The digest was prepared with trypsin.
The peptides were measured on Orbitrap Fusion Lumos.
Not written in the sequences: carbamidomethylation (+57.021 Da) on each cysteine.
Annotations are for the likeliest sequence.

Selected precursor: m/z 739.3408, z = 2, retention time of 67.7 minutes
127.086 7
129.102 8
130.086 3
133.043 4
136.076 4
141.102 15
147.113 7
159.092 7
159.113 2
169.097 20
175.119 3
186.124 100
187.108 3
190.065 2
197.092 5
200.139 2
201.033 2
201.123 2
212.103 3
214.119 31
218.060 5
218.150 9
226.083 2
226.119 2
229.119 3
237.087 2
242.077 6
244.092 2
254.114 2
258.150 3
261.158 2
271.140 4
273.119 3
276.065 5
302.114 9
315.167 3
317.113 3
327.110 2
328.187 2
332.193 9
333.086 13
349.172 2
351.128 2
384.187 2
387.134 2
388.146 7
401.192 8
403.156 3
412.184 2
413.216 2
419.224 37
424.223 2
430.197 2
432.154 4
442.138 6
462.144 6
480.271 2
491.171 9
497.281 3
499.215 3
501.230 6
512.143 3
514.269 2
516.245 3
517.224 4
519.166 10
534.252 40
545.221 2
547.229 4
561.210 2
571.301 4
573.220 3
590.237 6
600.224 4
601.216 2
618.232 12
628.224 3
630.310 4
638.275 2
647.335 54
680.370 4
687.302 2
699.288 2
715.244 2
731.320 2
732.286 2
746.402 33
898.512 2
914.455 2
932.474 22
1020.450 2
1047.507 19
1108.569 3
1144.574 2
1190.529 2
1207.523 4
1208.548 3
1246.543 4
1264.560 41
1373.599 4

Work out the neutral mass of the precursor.
1476.667 Da [(m/z − 1.00728) × 2].

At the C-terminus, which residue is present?
Lysine, i.e. K.

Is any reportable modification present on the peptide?
No, nothing to report.

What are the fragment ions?
129.102 is y_1-H2O; 130.086 is y_1-NH3; 133.043 is immonium C(cam); 147.113 is y_1; 159.092 is immonium W; 186.124 is a_2; 190.065 is int(GC-CO); 197.092 is b_2-NH3; 200.139 is y_2-H2O; 201.123 is y_2-NH3; 214.119 is b_2; 218.060 is int(GC); 218.150 is y_2; 229.119 is int(ID); 254.114 is b_3-NH3; 271.140 is b_3; 273.119 is int(SNA); 276.065 is int(CD); 302.114 is int(DW); 315.167 is y_3-NH3; 328.187 is int(VID); 332.193 is y_3; 333.086 is int(GCD); 388.146 is int(DSNA); 419.224 is y_4; 432.154 is int(VGCD); 462.144 is int(CDW); 514.269 is int(DWVI); 516.245 is y_5-H2O; 517.224 is y_5-NH3; 519.166 is int(GCDW); 534.252 is y_5; 561.210 is int(CDWV); 630.310 is y_6-NH3; 647.335 is y_6; 715.244 is b_6-NH3; 746.402 is y_7; 932.474 is y_8; 1047.507 is y_9; 1246.543 is y_11-H2O; 1264.560 is y_11

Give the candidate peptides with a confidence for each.
NVGCDWVIDSNAK (0.99)

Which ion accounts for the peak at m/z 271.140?
Ion: b_3. m/z: 271.140. Corresponds to the first 3 residues (NVG), charge 1+.

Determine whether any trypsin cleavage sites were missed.
None were missed.

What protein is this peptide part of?
Peptidase M12B domain-containing protein (g.35356, A0A1B6GBD3, Cuerna arida), residues 1101 to 1113; it is shared, with other genes numbering 1.

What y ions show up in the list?
y1, y2, y3, y4, y5, y6, y7, y8, y9 and y11.